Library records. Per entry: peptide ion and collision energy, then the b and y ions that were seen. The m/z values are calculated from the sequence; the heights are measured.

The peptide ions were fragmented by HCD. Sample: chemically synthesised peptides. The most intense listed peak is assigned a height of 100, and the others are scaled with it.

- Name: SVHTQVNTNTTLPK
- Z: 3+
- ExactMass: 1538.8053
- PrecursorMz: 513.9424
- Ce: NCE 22
147.11|10 <y1>;
187.11|8 <b2>;
244.17|100 <y2>;
277.14|17 <b5++>;
280.18|7 <y5++>;
324.17|12 <b3>;
326.67|35 <b6++>;
337.20|8 <y6++>;
357.25|19 <y3>;
383.70|58 <b7++>;
387.72|36 <y7++>;
425.21|32 <b4>;
434.22|66 <b8++>;
444.74|22 <y8++>;
458.30|44 <y4>;
491.24|17 <b9++>;
494.28|8 <y9++>;
541.76|26 <b10++>;
553.27|85 <b5>;
559.34|87 <y5>;
592.29|5 <b11++>;
608.83|2 <y11++>;
648.83|4 <b12++>;
652.34|66 <b6>;
673.39|84 <y6>;
677.36|7 <y12++>;
697.36|2 <b13++>;
766.38|51 <b7>;
774.44|76 <y7>;
867.43|9 <b8>;
888.48|41 <y8>;
981.47|3 <b9>;
987.55|1 <y9>;
1183.57|1 <b11>

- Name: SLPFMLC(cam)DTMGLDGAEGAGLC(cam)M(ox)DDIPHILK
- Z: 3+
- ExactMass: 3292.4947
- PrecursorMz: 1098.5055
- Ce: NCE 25
147.11|15 <y1>;
201.12|20 <b2>;
260.20|30 <y2>;
373.28|12 <y3>;
445.24|22 <b4>;
576.29|26 <b5>;
607.39|100 <y5>;
629.30|20 <y10++>;
689.37|12 <b6>;
714.35|19 <y12++>;
720.48|19 <y6>;
778.38|28 <y14++>;
842.91|12 <y15++>;
964.43|24 <b8>;
964.45|24 <y18++>;
1049.50|31 <y20++>;
1165.54|39 <y22++>;
1223.06|16 <y23++>;
1257.60|37 <y10>;
1303.07|61 <y24++>;
1359.62|84 <y25++>;
1425.14|16 <y26++>;
1427.70|28 <y12>;
1547.20|27 <y28++>

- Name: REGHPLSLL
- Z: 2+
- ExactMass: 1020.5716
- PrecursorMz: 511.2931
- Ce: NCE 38
132.10|2 <y1>;
240.62|9 <b4++>;
245.19|3 <y2>;
286.15|1 <b2>;
289.15|11 <b5++>;
343.17|3 <b3>;
345.69|9 <b6++>;
389.20|14 <b7++>;
445.30|1 <y4>;
445.75|1 <b8++>;
480.23|100 <b4>;
542.35|1 <y5>;
577.28|1 <b5>;
690.37|3 <b6>;
777.40|3 <b7>;
890.48|1 <b8>

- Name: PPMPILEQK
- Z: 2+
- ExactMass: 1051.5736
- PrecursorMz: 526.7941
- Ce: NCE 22
147.11|37 <y1>;
275.17|75 <y2>;
326.15|19 <b3>;
429.74|21 <y7++>;
478.27|100 <y8++>;
727.43|63 <y6>;
778.42|96 <b7>;
858.48|14 <y7>;
906.48|41 <b8>;
955.53|49 <y8>

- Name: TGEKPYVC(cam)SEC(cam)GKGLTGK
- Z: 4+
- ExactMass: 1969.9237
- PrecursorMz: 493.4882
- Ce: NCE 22
147.11|5 <y1>;
159.08|15 <b2>;
338.67|6 <b6++>;
388.20|14 <b7++>;
399.52|28 <y11+++>;
432.54|8 <y12+++>;
468.22|10 <b8++>;
486.90|17 <y13+++>;
518.76|42 <y10++>;
561.94|12 <y15+++>;
576.26|4 <b10++>;
598.77|100 <y11++>;
604.96|37 <y16+++>;
623.97|80 <y17+++>;
648.31|14 <y12++>;
676.33|29 <b6>;
775.40|11 <b7>;
778.37|12 <y14++>

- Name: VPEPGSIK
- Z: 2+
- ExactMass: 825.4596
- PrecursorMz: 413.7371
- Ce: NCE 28
147.11|3 <y1>;
197.13|4 <b2>;
251.16|1 <y5++>;
260.20|1 <y2>;
326.17|2 <b3>;
347.23|1 <y3>;
364.20|100 <y7++>;
404.25|2 <y4>;
501.30|43 <y5>;
567.28|1 <b6>;
630.35|10 <y6>;
680.36|1 <b7>;
727.40|24 <y7>

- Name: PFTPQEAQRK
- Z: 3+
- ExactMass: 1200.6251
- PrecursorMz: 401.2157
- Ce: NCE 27
147.11|2 <y1>;
245.13|18 <b2>;
251.66|13 <y4++>;
303.21|3 <y2>;
316.18|2 <y5++>;
346.18|23 <b3>;
380.21|5 <y6++>;
428.74|100 <y7++>;
431.27|16 <y3>;
443.23|2 <b4>;
479.26|55 <y8++>;
502.31|31 <y4>;
528.27|1 <b9++>;
552.79|30 <y9++>;
571.29|8 <b5>;
631.35|33 <y5>;
700.33|3 <b6>;
759.41|8 <y6>;
856.46|18 <y7>

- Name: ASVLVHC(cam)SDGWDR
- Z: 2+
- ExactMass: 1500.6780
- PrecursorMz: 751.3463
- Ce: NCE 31
159.08|6 <b2>;
175.12|27 <y1>;
258.14|27 <b3>;
290.15|5 <y2>;
371.23|26 <b4>;
470.30|5 <b5>;
516.70|50 <y8++>;
533.25|32 <y4>;
566.24|18 <y9++>;
622.78|14 <y10++>;
672.31|5 <y11++>;
735.31|18 <y6>;
895.34|54 <y7>;
1032.40|100 <y8>;
1131.46|43 <y9>;
1244.55|13 <y10>

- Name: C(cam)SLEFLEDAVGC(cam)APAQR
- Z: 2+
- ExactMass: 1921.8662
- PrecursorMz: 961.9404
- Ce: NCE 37
175.12|35 <y1>;
248.07|44 <b2>;
303.18|8 <y2>;
361.15|48 <b3>;
374.21|3 <y3>;
471.27|71 <y4>;
490.20|25 <b4>;
542.30|29 <y5>;
637.27|6 <b5>;
702.34|18 <y6>;
750.35|2 <b6>;
759.36|100 <y7>;
858.43|38 <y8>;
929.46|75 <y9>;
1044.49|45 <y10>;
1173.53|52 <y11>;
1286.62|39 <y12>;
1433.68|27 <y13>;
1562.73|9 <y14>

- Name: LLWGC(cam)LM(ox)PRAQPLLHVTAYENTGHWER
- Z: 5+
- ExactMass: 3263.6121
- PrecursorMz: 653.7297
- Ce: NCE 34
175.12|70 <y1>;
227.18|100 <b2>;
304.16|30 <y2>;
314.15|36 <y4++>;
342.66|17 <y5++>;
393.19|23 <y6++>;
450.21|21 <y7++>;
470.28|7 <b4>;
490.24|74 <y3>;
533.91|44 <y13+++>;
571.61|6 <y14+++>;
572.29|18 <b9++>;
596.26|35 <y9++>;
609.30|8 <y15+++>;
627.30|55 <y4>;
631.78|22 <y10++>;
668.36|6 <b17+++>;
682.30|57 <y11++>;
684.32|75 <y5>;
720.37|14 <b12++>;
731.84|41 <y12++>;
746.40|14 <b19+++>;
785.37|41 <y6>;
789.41|19 <b20+++>;
792.40|26 <y20+++>;
800.37|46 <y13++>;
856.91|15 <y14++>;
899.41|43 <y7>;
913.45|9 <y15++>;
932.46|13 <y23+++>;
951.46|40 <y24+++>;
1028.45|39 <y8>;
1191.52|42 <y9>;
1262.55|30 <y10>;
1363.60|64 <y11>;
1462.67|15 <y12>

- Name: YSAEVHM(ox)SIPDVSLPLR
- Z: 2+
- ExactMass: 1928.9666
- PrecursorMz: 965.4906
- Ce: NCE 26
385.26|14 <y3>;
451.18|17 <b4>;
585.37|25 <y5>;
684.44|24 <y6>;
687.31|20 <b6>;
690.87|49 <y12++>;
740.40|12 <y13++>;
896.52|100 <y8>;
1034.46|51 <b9>;
1096.64|33 <y10>;
1243.67|16 <y11>;
1246.54|16 <b11>;
1345.61|11 <b12>;
1380.73|18 <y12>

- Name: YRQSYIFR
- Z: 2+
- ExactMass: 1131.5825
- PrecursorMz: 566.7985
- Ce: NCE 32
175.12|100 <y1>;
268.13|4 <b4++>;
320.17|23 <b2>;
322.19|28 <y2>;
349.67|2 <b5++>;
406.21|3 <b6++>;
435.27|10 <y3>;
448.23|4 <b3>;
485.27|12 <y7++>;
535.26|9 <b4>;
598.33|15 <y4>;
685.37|35 <y5>;
698.33|36 <b5>;
811.41|53 <b6>;
813.43|65 <y6>;
958.48|30 <b7>

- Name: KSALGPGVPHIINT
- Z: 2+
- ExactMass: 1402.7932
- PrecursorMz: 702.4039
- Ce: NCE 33
120.07|2 <y1>;
216.13|5 <b2>;
234.11|11 <y2>;
287.17|4 <b3>;
347.19|3 <y3>;
355.71|1 <b8++>;
400.26|8 <b4>;
404.24|3 <b9++>;
457.28|6 <b5>;
460.28|2 <y4>;
472.77|100 <b10++>;
474.27|1 <y9++>;
502.78|1 <y10++>;
529.31|31 <b11++>;
554.33|1 <b6>;
585.85|9 <b12++>;
597.34|2 <y5>;
611.35|2 <b7>;
642.87|6 <b13++>;
694.39|19 <y6>;
710.42|25 <b8>;
793.46|1 <y7>;
807.47|4 <b9>;
850.48|1 <y8>;
944.53|11 <b10>;
947.53|5 <y9>;
1004.55|6 <y10>;
1057.62|5 <b11>;
1117.64|1 <y11>;
1170.70|1 <b12>;
1188.67|1 <y12>;
1275.71|1 <y13>

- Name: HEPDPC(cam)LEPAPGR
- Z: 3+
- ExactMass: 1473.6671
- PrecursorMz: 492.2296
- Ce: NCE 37
165.10|2 <y3++>;
175.12|9 <y1>;
200.62|1 <y4++>;
232.14|2 <y2>;
240.10|1 <b4++>;
249.15|5 <y5++>;
267.11|25 <b2>;
288.62|1 <b5++>;
329.19|26 <y3>;
364.16|1 <b3>;
400.23|9 <y4>;
479.19|39 <b4>;
497.28|100 <y5>;
576.24|5 <b5>;
626.33|8 <y6>;
736.27|19 <b6>;
739.41|5 <y7>;
849.36|4 <b7>;
899.44|1 <y8>;
978.40|1 <b8>